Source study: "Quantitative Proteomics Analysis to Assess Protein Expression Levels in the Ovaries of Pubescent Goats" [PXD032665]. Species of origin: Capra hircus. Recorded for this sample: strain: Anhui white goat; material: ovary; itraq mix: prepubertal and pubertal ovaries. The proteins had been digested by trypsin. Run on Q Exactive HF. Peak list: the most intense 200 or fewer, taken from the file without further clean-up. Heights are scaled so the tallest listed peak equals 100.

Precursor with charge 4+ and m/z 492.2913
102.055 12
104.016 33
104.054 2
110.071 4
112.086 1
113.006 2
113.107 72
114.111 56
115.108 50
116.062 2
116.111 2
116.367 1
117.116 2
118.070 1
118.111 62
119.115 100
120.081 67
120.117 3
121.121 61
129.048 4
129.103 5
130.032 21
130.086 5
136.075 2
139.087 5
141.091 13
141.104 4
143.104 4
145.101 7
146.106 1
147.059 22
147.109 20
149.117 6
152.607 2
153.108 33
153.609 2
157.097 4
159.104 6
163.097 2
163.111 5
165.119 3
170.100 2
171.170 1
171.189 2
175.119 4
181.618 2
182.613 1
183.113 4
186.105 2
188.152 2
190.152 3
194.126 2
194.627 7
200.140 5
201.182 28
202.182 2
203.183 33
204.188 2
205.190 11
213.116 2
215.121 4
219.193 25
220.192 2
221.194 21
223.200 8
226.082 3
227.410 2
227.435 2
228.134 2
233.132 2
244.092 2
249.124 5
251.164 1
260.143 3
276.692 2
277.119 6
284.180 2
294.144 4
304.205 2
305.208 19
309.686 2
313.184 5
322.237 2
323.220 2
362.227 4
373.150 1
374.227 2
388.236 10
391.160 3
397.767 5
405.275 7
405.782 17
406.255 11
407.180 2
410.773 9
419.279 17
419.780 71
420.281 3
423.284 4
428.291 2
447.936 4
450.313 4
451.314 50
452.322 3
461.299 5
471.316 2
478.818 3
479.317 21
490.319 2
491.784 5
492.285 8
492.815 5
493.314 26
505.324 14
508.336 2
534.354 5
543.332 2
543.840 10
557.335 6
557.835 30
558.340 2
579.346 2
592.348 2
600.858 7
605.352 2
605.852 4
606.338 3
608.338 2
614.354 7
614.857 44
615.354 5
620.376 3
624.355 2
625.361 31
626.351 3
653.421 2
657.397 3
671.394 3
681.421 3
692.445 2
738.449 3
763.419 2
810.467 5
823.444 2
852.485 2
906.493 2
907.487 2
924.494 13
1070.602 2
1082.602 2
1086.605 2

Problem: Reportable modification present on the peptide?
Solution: Yes, modified as follows: an iTRAQ 8-plex tag on the N-terminus, an iTRAQ 8-plex tag on K2, propionamide on C7 and an iTRAQ 8-plex tag on K8.

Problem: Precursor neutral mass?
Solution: 1965.136 Da. Working: subtract the proton mass 1.00728 from the m/z, then multiply by 4.

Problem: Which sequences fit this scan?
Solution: (itraq8)-TK(itraq8)FENLC(pam)K(itraq8)
Estimated confidence: 0.90
Other contenders: nothing close

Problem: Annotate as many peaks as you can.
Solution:
* 102.055 = immonium E
* 113.107 = reporter ion
* 114.111 = reporter ion
* 115.108 = reporter ion
* 116.111 = reporter ion
* 117.116 = reporter ion
* 118.111 = reporter ion
* 119.115 = reporter ion
* 120.117 = reporter ion
* 121.121 = reporter ion
* 305.208 = tag ion
* 313.184 = y(2)^2
* 373.150 = int. FEN-H2O
* 391.160 = int. FEN
* 406.255 = b(1)
* 410.773 = b(2)-H2O^2
* 419.780 = b(2)^2
* 420.281 = b(2)^2 M+1
* 451.314 = y(1)
* 557.835 = b(4)^2
* 558.340 = b(4)^2 M+1
* 605.852 = b(5)-H2O^2
* 606.338 = b(5)-NH3^2
* 608.338 = y(2)-NH3
* 614.857 = b(5)^2
* 615.354 = b(5)^2 M+1
* 625.361 = y(2)
* 671.394 = b(6)^2
* 738.449 = y(3)
* 852.485 = y(4)

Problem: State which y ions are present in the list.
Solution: y1, y2, y3 and y4.

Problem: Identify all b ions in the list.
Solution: b1, b2, b4, b5 and b6.

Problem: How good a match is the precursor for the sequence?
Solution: m/z calculated: 492.2944. Resulting error: -6.3 ppm.

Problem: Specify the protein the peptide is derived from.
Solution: Histidine kinase/HSP90-like ATPase domain-containing protein (A0A8C2PHA7), residues 669 to 676 (not unique: other genes encoding it, 5).